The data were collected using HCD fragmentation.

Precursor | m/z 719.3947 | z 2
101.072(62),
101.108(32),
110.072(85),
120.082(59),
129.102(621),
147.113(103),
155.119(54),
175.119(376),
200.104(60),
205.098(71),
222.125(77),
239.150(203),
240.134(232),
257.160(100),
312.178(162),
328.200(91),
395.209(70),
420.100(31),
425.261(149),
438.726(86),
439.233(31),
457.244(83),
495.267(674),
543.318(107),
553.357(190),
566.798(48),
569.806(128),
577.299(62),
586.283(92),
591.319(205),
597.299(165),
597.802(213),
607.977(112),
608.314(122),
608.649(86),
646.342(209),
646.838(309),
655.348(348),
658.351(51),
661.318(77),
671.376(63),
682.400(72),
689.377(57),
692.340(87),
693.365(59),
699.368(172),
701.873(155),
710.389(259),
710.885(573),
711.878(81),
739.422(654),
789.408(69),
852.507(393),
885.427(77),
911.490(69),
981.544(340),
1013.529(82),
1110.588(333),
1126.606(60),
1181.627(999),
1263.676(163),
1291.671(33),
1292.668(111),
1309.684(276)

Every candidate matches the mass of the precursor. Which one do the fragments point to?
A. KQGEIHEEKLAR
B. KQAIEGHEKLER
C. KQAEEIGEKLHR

C, KQAEEIGEKLHR. Ion matches (b and y): 8 for A, 9 for B and 22 for C.

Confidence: firm
Ions assigned: 1181.627: y10, 739.422: y6, 710.885: precursor-17^2, 852.507: y7, 175.119: y1, 655.348: y11^2, 981.544: y8, 1110.588: y9, 646.838: y11-17^2, 1309.684: y11, 710.389: precursor-18^2, 240.134: b2-17, 646.342: y11-18^2, 591.319: y10^2, 239.150: b2-18, 553.357: y4, 699.368: b6, 1263.676: b11, 312.178: y2, 425.261: y3, 1292.668: y11-17, 257.160: b2, 586.283: b5, 328.200: b3, 110.072: imm. H, 457.244: b4, 1013.529: b9, 885.427: b8, 682.400: y5, 671.376: a6, 101.072: imm. Q, 200.104: int. QA, 1126.606: b10, 1291.671: y11-18, 101.108: a1, 439.233: b4-18